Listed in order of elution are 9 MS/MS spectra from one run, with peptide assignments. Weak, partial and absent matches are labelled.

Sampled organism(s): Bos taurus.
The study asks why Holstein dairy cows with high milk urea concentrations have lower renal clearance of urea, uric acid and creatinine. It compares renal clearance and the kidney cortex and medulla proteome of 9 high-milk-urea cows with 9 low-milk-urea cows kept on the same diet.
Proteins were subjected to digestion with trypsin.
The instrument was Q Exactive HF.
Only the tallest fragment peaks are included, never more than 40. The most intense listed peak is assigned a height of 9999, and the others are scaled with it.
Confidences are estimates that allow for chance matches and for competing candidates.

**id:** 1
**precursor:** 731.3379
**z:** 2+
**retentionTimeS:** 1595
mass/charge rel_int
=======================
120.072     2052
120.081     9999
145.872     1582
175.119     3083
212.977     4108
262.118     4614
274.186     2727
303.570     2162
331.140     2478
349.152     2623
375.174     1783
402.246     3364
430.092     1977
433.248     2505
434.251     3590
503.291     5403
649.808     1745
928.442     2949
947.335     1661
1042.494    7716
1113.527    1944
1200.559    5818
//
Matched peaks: 175.119 -> y1; 274.186 -> y2; 402.246 -> y3; 503.291 -> y4; 928.442 -> y8; 1042.494 -> y9; 1113.527 -> y10; 1200.559 -> y11; 262.118 -> b2; 349.152 -> b3; 331.140 -> b3-H2O; 120.081 -> immonium F
Top candidate: FNSAND(-18.01)DNVTQVR
Confidence: tentative, 45%
Other possibilities: FNSANDD(-18.01)NVTQVR [tentative, 45%]
Source protein: Catalase (CAT, P00432)

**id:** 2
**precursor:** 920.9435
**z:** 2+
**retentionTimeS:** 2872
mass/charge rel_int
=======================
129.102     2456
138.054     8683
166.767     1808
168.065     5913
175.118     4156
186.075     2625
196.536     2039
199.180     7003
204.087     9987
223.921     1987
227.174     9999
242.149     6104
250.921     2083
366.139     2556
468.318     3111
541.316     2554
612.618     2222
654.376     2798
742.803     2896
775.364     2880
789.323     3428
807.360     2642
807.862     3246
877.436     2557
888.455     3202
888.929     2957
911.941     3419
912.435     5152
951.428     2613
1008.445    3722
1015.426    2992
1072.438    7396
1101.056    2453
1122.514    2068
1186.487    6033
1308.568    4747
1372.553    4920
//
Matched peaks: 175.118 -> y1; 789.323 -> y6; 1015.426 -> y8; 1072.438 -> y9; 1186.487 -> y10; 1372.553 -> y11; 807.360 -> y13²⁺; 227.174 -> b2; 468.318 -> b4; 951.428 -> y8-CH4SO; 1008.445 -> y9-CH4SO; 1308.568 -> y11-CH4SO; 199.180 -> a2; 911.941 -> precursor-NH3²⁺; 807.862 -> y13²⁺ iso1; 912.435 -> precursor-NH3²⁺ iso1
Top candidate: LIIQWNGPESNHM(+15.99)ER with an M+1 precursor
Confidence: good, 95%
Modified residues: oxidation on M13
Chemical formula: C79H122N24O25S
Matched intensity: 51%
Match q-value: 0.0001
Source protein: Villin-1 (VIL1, Q3SZP7)

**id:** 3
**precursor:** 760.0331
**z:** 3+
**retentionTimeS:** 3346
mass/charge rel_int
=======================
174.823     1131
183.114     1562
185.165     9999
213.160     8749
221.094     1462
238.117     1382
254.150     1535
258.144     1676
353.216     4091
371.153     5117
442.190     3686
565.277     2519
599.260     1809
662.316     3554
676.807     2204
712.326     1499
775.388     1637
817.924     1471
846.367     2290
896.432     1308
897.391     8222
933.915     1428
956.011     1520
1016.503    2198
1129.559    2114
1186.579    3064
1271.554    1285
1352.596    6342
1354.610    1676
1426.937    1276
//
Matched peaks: 1352.596 -> y11; 676.807 -> y11²⁺; 712.326 -> y12²⁺; 897.391 -> y16²⁺; 213.160 -> b2; 258.144 -> y2-H2O; 185.165 -> a2; 371.153 -> int PSAD; 442.190 -> int PSADA
Top candidate: VIISAPSADAPMFVM(+15.99)GFNHEK with an M+1 precursor
Confidence: tentative, 50%
Other possibilities: VIISAPSADAPM(+15.99)FVMGFNHEK with an M+1 precursor [speculative, 5%]

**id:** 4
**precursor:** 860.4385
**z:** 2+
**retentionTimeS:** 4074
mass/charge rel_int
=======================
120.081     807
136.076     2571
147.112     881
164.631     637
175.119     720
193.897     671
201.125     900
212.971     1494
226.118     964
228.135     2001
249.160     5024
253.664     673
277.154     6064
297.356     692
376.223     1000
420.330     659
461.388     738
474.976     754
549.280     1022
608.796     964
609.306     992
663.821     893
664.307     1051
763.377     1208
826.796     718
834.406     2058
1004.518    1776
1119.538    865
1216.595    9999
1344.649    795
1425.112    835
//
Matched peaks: 175.119 -> y1; 549.280 -> y4; 664.307 -> y5; 763.377 -> y6; 834.406 -> y7; 1004.518 -> y9; 1119.538 -> y10; 1216.595 -> y11; 608.796 -> y11²⁺; 1344.649 -> y12; 277.154 -> b2; 376.223 -> b3; 663.821 -> y12-H2O²⁺; 249.160 -> a2; 226.118 -> int QP; 228.135 -> int VQ; 136.076 -> immonium Y
Top candidate: YIVQPDGLAVDW(+31.99)VGR
Confidence: good, 85%
Modified residues: dioxidation on W12
Chemical formula: C78H118N20O24
Error: -0.2 ppm
Matched intensity: 77%
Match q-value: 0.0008
Source protein: Low-density lipoprotein receptor-related protein 2 (LRP2, F1N6H1)

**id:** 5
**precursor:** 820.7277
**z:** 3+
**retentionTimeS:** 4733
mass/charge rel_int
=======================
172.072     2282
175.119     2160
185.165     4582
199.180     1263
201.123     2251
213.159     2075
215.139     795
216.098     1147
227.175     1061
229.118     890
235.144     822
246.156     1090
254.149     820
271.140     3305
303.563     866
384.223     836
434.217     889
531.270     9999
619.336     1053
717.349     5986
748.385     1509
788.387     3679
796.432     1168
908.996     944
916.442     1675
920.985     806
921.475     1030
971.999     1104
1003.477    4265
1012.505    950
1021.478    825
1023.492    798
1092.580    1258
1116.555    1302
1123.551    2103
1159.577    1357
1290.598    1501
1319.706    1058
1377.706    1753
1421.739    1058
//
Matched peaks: 175.119 -> y1; 246.156 -> y2; 434.217 -> y4; 531.270 -> y5; 717.349 -> y6; 788.387 -> y7; 916.442 -> y8; 1003.477 -> y9; 1116.555 -> y10; 1290.598 -> y11; 172.072 -> b2; 271.140 -> b3; 384.223 -> b4; 185.165 -> int VL-CO; 201.123 -> int LS; 213.159 -> int VL; 216.098 -> int SQ
Top candidate: GNVLEGGDVSGALC(+71.04)LSQAWPGMAR with an M+1 precursor
Confidence: firm, 99%
Modified residues: propionamide on C14
Chemical formula: C104H167N31O34S2
Matched intensity: 66%
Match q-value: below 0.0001

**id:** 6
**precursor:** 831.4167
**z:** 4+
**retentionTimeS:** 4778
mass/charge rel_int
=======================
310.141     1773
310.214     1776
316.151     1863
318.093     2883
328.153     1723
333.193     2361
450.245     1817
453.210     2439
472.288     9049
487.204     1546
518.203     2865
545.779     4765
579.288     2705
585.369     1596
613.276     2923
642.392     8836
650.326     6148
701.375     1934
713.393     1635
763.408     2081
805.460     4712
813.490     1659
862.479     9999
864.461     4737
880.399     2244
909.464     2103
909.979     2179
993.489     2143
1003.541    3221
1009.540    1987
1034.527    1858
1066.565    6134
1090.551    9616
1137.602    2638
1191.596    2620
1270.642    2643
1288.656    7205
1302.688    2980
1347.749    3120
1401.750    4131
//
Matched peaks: 472.288 -> y4; 585.369 -> y5; 642.392 -> y6; 805.460 -> y7; 862.479 -> y8; 1009.540 -> y9; 1066.565 -> y10; 1137.602 -> y11; 1347.749 -> y13; 909.464 -> y19²⁺
Top candidate: LFSYM(+15.99)YSTAPTPQPGTGGTPLAGFGYGLPISR with an M+2 precursor
Confidence: fair, 75%
Other possibilities: LFSYMYSTAPTPQP(+15.99)GTGGTPLAGFGYGLPISR with an M+2 precursor [speculative, 10%]
Source protein: Protein-serine/threonine kinase (PDK2, Q29RH8)

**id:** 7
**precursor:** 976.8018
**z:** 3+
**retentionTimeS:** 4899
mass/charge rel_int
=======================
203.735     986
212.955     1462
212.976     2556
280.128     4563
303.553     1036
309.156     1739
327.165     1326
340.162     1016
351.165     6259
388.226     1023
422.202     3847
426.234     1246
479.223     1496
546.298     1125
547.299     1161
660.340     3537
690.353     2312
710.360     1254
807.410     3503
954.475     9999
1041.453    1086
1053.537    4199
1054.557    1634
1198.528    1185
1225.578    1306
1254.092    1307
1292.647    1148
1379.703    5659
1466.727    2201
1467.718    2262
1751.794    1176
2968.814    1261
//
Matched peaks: 388.226 -> y3; 546.298 -> y5; 660.340 -> y6; 807.410 -> y7; 954.475 -> y8; 1053.537 -> y9; 1379.703 -> y12; 690.353 -> y12²⁺; 1466.727 -> y13; 280.128 -> b3-NH3; 351.165 -> b4-NH3; 422.202 -> b5-NH3; 479.223 -> b6-NH3; 309.156 -> int PTQ-H2O; 327.165 -> int PTQ; 340.162 -> int GPGQ; 426.234 -> int PTQV; 1467.718 -> y13 iso1
Top candidate: QAPAAGPGQMSFTFASPTQVFFNSANVR
Confidence: good, 90%
Modified residues: none
Chemical formula: C131H194N36O39S
Error: -6.4 ppm
Matched intensity: 76%
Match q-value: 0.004
Source protein: ATP synthase F(1) complex subunit delta, mitochondrial (ATP5F1D, P05630)

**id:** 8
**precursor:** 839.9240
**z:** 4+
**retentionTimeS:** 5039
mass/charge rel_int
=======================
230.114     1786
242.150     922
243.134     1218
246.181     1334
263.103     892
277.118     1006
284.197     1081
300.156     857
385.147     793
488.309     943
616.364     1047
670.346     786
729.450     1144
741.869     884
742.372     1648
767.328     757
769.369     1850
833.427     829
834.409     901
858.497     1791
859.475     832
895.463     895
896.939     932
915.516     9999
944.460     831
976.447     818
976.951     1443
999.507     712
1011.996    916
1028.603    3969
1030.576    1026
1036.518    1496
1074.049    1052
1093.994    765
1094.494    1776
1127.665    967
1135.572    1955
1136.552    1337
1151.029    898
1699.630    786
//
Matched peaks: 246.181 -> y2; 488.309 -> y4; 616.364 -> y5; 729.450 -> y6; 858.497 -> y7; 915.516 -> y8; 1028.603 -> y9; 1127.665 -> y10; 284.197 -> b3; 1036.518 -> b10; 1135.572 -> b11; 769.369 -> b15²⁺; 976.447 -> b19²⁺; 833.427 -> b8-NH3; 242.150 -> int IQ; 243.134 -> int IE; 277.118 -> int FE; 300.156 -> int GIE; 976.951 -> b19²⁺ iso1
Top candidate: VLAAQETHEGVTEDGIEDGFEVLGEIQEIVK with an M+2 precursor
Confidence: good, 90%
Modified residues: none
Chemical formula: C146H232N36O54
Matched intensity: 62%
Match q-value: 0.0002
Source protein: Coatomer subunit beta' (COPB2, P35605)

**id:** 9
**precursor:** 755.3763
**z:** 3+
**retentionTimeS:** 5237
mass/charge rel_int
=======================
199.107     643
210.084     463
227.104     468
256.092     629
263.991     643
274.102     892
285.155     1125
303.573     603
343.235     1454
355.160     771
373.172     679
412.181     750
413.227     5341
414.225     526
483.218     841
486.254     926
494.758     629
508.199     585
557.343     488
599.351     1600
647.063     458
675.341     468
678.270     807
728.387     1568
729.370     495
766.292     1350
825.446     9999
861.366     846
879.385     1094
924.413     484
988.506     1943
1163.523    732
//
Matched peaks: 343.235 -> y3; 599.351 -> y6; 728.387 -> y7; 825.446 -> y8; 413.227 -> y8²⁺; 988.506 -> y9; 494.758 -> y9²⁺; 274.102 -> b3; 373.172 -> b4; 486.254 -> b5; 766.292 -> b7; 879.385 -> b8; 1163.523 -> b11; 256.092 -> b3-H2O; 355.160 -> b4-H2O; 861.366 -> b8-H2O; 199.107 -> int PE-CO; 227.104 -> int PE; 285.155 -> int ING; 412.181 -> int PEGQ; 483.218 -> int PEGQA
Top candidate: DGTVLC(+47.98)ELINGLYPEGQAPVK
Confidence: good, 85%
Modified residues: trioxidation on C6
Chemical formula: C98H158N24O35S
Error: +1.3 ppm
Matched intensity: 85%
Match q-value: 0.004